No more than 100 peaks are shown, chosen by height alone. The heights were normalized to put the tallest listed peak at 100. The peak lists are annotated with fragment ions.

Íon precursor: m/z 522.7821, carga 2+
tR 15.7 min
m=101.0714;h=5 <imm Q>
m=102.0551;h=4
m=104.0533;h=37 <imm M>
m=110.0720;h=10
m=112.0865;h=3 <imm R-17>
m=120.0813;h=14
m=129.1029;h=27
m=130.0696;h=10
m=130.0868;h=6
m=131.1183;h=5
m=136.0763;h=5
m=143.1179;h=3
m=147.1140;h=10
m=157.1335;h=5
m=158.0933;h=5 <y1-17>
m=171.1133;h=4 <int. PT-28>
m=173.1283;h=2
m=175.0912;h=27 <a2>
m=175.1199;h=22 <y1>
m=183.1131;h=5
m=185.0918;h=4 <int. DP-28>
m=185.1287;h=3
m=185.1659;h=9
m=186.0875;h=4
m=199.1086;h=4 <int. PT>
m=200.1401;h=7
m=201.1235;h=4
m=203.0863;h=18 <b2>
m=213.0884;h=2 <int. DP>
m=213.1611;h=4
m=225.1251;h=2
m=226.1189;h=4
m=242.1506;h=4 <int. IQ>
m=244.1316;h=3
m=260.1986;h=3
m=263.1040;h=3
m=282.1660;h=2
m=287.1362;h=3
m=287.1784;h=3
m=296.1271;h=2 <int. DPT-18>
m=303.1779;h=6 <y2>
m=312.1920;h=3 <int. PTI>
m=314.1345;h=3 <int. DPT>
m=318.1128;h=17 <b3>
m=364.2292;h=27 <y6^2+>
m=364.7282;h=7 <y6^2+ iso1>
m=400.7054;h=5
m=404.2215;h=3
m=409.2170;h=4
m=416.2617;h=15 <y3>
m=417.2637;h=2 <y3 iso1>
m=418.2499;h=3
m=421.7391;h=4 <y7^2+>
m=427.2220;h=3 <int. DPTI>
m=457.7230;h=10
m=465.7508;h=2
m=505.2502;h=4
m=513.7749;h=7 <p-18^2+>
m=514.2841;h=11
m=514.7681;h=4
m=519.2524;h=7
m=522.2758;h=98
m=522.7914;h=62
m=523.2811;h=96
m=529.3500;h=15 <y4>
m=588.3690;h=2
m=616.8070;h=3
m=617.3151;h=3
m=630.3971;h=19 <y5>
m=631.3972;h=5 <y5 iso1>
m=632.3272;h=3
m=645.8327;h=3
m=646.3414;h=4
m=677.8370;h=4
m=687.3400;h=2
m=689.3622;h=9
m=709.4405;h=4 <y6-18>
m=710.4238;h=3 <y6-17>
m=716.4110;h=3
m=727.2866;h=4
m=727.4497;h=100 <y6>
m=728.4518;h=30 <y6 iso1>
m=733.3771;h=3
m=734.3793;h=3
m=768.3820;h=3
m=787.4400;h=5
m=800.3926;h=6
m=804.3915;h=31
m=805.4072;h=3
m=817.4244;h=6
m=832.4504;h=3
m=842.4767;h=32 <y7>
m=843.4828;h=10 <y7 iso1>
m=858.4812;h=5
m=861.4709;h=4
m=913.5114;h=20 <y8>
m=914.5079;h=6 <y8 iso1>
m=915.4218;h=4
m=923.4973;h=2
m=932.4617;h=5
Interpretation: MADPTIIQR
Match confidence: 0.99
Not ruled out: none
Formula: C44H77N13O14S
Calculated mass: 1043.5434 Da
Error: +6.0 ppm
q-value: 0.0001
Neutral mass: 1043.550 Da
Stretches of unproven order: none

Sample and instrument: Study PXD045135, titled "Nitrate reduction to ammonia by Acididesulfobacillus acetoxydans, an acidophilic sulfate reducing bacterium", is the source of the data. In terms of species, the sample is from Acididesulfobacillus acetoxydans. Recorded for this sample: strain: DSM 29876; material: cells; medium: anoxic basal medium with glycerol and yeast extract; time: mid-exponential phase; treatment: nitrate as electron acceptor (20 mM nitrate). Digestion was done with trypsin. Spectra from Orbitrap Exploris 480, fragmentation method HCD.